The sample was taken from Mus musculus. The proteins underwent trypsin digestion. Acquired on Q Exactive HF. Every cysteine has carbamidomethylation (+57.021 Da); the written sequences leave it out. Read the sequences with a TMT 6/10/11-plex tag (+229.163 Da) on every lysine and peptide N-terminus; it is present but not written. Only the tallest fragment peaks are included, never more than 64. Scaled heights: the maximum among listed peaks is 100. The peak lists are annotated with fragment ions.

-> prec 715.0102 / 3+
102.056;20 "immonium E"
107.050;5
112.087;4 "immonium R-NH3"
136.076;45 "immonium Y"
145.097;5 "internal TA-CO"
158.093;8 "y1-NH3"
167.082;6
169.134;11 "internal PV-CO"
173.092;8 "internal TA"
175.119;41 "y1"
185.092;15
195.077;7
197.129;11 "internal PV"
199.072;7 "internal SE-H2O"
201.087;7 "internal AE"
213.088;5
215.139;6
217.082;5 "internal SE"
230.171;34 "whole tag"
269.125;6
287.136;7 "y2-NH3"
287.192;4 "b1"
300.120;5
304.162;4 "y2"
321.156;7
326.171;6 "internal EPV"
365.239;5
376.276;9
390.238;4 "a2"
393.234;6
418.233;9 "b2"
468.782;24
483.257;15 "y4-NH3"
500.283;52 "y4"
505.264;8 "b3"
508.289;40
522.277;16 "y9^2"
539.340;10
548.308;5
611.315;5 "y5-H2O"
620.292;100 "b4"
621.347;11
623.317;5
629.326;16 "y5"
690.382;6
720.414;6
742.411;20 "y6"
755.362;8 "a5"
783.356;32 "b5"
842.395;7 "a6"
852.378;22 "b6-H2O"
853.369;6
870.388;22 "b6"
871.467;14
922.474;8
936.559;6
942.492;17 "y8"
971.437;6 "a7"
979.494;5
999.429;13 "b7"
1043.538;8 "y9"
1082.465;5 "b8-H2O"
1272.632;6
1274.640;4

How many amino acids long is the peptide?
Its length is 17 residues.

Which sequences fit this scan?
GMSDYSETTAEIEPVER
Match confidence: firm, 99%
Another precursor seems to contribute: YEVVSDGLYR, 2+, precursor 715.38. Ions: 508.29: y4; 621.35: b3; 623.32: y5; 720.41: b4; 922.47: b6; 979.49: b7